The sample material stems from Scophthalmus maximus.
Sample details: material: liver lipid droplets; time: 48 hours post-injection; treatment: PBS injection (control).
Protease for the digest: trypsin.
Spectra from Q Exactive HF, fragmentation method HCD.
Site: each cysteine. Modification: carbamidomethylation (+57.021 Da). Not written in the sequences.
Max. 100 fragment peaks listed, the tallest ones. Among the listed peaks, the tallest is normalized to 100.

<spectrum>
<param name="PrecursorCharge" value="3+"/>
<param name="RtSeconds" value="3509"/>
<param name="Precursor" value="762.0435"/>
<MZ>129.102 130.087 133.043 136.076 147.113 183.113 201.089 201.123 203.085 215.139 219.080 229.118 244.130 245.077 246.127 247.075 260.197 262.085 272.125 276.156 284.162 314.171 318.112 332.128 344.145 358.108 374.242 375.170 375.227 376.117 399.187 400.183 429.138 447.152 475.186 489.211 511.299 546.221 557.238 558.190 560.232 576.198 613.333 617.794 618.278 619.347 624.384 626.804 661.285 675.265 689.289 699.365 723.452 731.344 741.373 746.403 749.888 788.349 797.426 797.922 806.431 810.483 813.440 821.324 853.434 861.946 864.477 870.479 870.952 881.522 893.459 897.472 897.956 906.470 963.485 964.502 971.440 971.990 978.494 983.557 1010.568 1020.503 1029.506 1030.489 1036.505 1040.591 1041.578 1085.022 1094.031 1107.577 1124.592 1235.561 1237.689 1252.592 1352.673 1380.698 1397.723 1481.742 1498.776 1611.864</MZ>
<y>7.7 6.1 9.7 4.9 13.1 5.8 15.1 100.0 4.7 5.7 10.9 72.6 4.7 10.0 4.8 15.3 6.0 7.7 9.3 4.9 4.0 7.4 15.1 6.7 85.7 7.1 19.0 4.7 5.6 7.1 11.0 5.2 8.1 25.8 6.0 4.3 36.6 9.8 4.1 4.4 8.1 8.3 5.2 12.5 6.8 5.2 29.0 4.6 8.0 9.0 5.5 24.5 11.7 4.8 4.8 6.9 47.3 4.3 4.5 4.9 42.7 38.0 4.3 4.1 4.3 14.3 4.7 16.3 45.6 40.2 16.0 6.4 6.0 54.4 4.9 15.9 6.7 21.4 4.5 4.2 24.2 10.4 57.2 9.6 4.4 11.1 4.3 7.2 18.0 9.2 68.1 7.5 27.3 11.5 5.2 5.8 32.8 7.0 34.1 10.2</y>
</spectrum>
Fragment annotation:
147.113,y1 +K
613.333,y5
813.440,y7 +TV
870.479,y8 +G
983.557,y9 +L
1040.591,y10 +G
971.440,b10
129.102,y1-18
130.087,y1-17
853.434,y8-17
133.043,Imm-C(cam)
Assignment: THSPM(+15.99)TGTAACLGLGTVAFFTK (confidence 90%)
Modified residues: oxidation on M5 | Monoisotopic mass: 2283.1028 Da | Mass error: +2.6 ppm | Intensity explained: 6% | Backbone bonds with an ion: 7 of 21 | Protein: NADH dehydrogenase [ubiquinone] 1 alpha subcomplex subunit 11 (SMAX5B_000952, A0A2U9C7H3) | Protein's organism: Scophthalmus maximus | Neutral mass: 2283.109 Da
Another precursor seems to contribute: VEDMAELTCLNEASVLHNLK [z=3] - b2 229.118, y2 260.197, b3 344.145, y3 374.242, b4 475.186, y4 511.299, b5 546.221, y5 624.384, b6 675.265, y6 723.452, b7 788.349, y7 810.483, y8 881.522, y9 1010.568, y11 1237.689, y12 1397.723, y13 1498.776, y14 1611.864